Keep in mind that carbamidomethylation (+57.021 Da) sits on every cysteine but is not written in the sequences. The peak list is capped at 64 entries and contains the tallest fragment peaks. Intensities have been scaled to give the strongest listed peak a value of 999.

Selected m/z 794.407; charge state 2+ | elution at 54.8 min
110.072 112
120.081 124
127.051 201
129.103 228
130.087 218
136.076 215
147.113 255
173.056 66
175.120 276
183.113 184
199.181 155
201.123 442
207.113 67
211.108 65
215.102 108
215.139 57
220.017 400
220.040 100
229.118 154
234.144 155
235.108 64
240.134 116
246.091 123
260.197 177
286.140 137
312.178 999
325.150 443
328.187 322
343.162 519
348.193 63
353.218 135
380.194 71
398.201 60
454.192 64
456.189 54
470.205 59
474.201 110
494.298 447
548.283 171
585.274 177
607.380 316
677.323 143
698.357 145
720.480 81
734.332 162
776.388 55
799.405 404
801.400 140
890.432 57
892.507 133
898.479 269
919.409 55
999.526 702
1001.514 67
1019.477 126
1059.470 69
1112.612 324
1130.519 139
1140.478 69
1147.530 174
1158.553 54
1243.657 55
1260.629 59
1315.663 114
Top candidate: VDIIQENVEWQSK, secure, 99%
Modified residues: none
Chemical formula: C70H110N18O24
Theoretical neutral mass: 1586.7940 Da
Share of listed intensity explained: 19%
Cleavages seen: 10 of 12
From protein: Large ribosomal subunit protein uL4m (mRpL4, Q9V3D0)
Protein's organism: Drosophila melanogaster
Precursor neutral mass: 1586.799 Da
Order not shown by the fragments: V1-D2, W10-Q11
Annotation: [(147.113, "y1"), (234.144, "y2"), (548.283, "y4"), (677.323, "y5"), (776.388, "y6"), (890.432, "y7"), (1019.477, "y8"), (1147.530, "y9"), (1260.629, "y10"), (215.102, "b2"), (328.187, "b3"), (129.103, "y1-H2O"), (130.087, "y1-NH3"), (380.194, "y6-NH3++"), (1130.519, "y9-NH3")]
Probably mixed in: EVNMLTVTLSADHR (2+), giving y1 175.120, b2 229.118, y2 312.178, b3 343.162, b4 474.201, y5 585.274, y6 698.357, y7 799.405, y9 999.526

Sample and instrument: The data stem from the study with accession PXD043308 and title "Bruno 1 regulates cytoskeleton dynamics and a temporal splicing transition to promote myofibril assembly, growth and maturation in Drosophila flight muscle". Material from Drosophila melanogaster was analysed. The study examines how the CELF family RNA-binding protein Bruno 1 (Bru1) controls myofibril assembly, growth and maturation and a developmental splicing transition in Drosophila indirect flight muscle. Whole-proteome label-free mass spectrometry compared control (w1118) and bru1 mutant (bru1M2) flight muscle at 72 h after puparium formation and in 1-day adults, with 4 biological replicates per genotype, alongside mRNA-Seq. Proteolysis: trypsin. Instrument: Q Exactive HF, HCD.